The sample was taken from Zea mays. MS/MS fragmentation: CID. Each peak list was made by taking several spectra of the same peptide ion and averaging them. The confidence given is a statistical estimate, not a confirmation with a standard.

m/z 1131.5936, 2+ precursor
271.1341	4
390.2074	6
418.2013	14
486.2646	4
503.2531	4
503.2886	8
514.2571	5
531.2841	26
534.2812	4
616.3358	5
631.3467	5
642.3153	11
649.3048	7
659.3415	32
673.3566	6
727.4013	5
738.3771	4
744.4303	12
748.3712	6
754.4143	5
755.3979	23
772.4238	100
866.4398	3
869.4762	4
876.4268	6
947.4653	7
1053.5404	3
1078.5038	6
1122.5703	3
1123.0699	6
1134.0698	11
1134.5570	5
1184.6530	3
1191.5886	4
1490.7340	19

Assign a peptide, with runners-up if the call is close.
GVNFIQIPTTLMAQVDSSVGGK (confident, 99%)

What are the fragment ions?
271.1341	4 [b3]
390.2074	6 [a4]
418.2013	14 [b4]
486.2646	4 [?]
503.2531	4 [NFIQ internal]
503.2886	8 [a5]
514.2571	5 [b5-NH3]
531.2841	26 [b5]
534.2812	4 [y6]
616.3358	5 [?]
631.3467	5 [a6]
642.3153	11 [b6-NH3]
649.3048	7 [y7]
659.3415	32 [b6]
673.3566	6 [?]
727.4013	5 [?]
738.3771	4 [?]
744.4303	12 [a7]
748.3712	6 [y8]
754.4143	5 [b7-H2O]
755.3979	23 [b7-NH3]
772.4238	100 [b7]
866.4398	3 [y17 2+]
869.4762	4 [b8]
876.4268	6 [y9]
947.4653	7 [y10]
1053.5404	3 [y20 2+]
1078.5038	6 [y11]
1122.5703	3 [parent-H2O 2+]
1123.0699	6 [parent-NH3 2+]
1134.0698	11 [?]
1134.5570	5 [?]
1184.6530	3 [b11]
1191.5886	4 [y12]
1490.7340	19 [y15]

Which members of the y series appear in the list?
y6, y7, y8, y9, y10, y11, y12, y15, y17 and y20.